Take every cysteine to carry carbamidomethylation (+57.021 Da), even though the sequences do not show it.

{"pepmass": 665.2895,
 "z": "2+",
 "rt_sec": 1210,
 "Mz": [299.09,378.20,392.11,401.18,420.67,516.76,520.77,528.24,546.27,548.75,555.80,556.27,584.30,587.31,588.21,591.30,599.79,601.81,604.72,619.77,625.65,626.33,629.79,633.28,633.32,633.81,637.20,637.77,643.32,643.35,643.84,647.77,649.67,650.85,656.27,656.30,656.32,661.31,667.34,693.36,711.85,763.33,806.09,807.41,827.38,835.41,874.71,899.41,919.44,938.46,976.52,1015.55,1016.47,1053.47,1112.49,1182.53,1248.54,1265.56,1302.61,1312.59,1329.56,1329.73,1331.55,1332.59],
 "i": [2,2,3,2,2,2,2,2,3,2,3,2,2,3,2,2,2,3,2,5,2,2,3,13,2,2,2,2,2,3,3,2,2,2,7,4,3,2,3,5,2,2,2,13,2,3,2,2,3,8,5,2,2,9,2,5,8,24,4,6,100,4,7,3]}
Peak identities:
693.36	y5
807.41	y6 +N
938.46	y7 +M
1053.47	y8 +D
1182.53	y9 +E
392.11	b3 +M[Oxidation]ED
637.20	b5 +MN
401.18	y3-17
633.28	p-64^2
656.27	p-18^2
1329.56	p
Proposed peptides: {"M[Oxidation]EDMNFKNER": "99%"}
Mods: oxidation on M1 | Molecular formula: C53H84N16O20S2 | Explained intensity: 50% | Bond coverage: 5 of 9 | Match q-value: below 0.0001 | Neutral mass: 1328.564 Da | Residues the ladder does not order: F6-R10

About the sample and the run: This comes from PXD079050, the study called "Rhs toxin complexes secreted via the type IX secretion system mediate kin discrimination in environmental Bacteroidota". The sample derives from Chryseobacterium nematophagum. The sample: material: culture supernatant (secreted proteins); time: overnight culture; extract: TCA precipitation. Proteins were cut into peptides with trypsin. Spectrometer: timsTOF HT.